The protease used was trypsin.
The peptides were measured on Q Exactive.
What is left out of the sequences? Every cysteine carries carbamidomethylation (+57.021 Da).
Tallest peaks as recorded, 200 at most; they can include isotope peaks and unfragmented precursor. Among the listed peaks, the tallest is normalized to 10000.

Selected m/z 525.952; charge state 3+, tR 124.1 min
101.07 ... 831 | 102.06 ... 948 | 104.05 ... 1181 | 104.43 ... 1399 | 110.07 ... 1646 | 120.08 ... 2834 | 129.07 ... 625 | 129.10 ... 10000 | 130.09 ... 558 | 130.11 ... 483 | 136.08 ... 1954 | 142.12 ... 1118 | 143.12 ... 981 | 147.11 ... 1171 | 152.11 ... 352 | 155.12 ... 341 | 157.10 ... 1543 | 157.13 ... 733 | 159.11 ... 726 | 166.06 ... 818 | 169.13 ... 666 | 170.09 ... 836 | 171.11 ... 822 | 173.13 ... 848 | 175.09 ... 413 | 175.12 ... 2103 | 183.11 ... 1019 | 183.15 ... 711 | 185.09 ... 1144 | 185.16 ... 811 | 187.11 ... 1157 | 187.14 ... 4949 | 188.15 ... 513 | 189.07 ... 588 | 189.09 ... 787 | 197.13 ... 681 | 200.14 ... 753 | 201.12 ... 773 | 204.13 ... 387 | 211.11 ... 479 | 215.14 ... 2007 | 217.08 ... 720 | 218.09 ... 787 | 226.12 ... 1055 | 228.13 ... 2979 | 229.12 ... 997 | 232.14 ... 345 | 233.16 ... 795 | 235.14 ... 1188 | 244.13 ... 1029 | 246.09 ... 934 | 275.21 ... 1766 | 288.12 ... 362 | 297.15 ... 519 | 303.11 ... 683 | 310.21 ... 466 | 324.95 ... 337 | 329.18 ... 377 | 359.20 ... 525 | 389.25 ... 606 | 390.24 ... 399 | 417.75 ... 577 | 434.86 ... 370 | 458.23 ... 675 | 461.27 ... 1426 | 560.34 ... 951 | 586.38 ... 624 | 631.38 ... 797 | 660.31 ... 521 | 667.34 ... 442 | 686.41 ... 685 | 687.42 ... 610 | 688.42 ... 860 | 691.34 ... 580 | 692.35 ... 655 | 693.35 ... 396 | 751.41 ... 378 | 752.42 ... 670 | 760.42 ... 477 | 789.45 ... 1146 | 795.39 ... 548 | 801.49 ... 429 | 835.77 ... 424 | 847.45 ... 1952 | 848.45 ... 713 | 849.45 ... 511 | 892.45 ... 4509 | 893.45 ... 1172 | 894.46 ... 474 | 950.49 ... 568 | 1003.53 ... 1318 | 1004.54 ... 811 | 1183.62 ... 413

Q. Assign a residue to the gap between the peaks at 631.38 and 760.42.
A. gap=129.04; residue=glutamate (E); residue mass=129.04

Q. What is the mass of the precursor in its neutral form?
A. Take the m/z, subtract 1.00728, multiply what remains by 3, and you get 1574.834 Da.

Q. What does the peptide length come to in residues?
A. 15 residues.

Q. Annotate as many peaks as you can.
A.
m/z 147.11: y1+
m/z 275.21: y2+
m/z 461.27: y4+
m/z 560.34: y5+
m/z 631.38: y6+
m/z 760.42: y7+
m/z 847.45: y8+
m/z 1003.53: y10+
m/z 215.14: b2+
m/z 129.10: y1-H2O+
m/z 130.09: y1-NH3+
m/z 187.11: y3-NH3++
m/z 197.13: b2-H2O+
m/z 310.21: b3-H2O+
m/z 187.14: a2+
m/z 226.12: GVS-H2O internal
m/z 244.13: GVS internal
m/z 288.12: SEA internal
m/z 303.11: NMG internal
m/z 329.18: TLN internal
m/z 102.06: imm(E)
m/z 104.05: imm(M)
m/z 130.11: y1-H2O+ isotope
m/z 188.15: a2+ isotope
m/z 848.45: y8+ isotope
m/z 849.45: y8+ 2nd isotope
m/z 1004.54: y10+ isotope

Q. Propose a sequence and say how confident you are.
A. ITLNMGVSEAVADKK 0.99

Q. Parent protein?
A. Large ribosomal subunit protein uL5 (rplE, Q7WRB1), residues 34 to 48.

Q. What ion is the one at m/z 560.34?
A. m/z 560.34, ion y5+, the last 5 residues (VADKK), charge 1+.

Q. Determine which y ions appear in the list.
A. y1, y2, y4, y5, y6, y7, y8 and y10.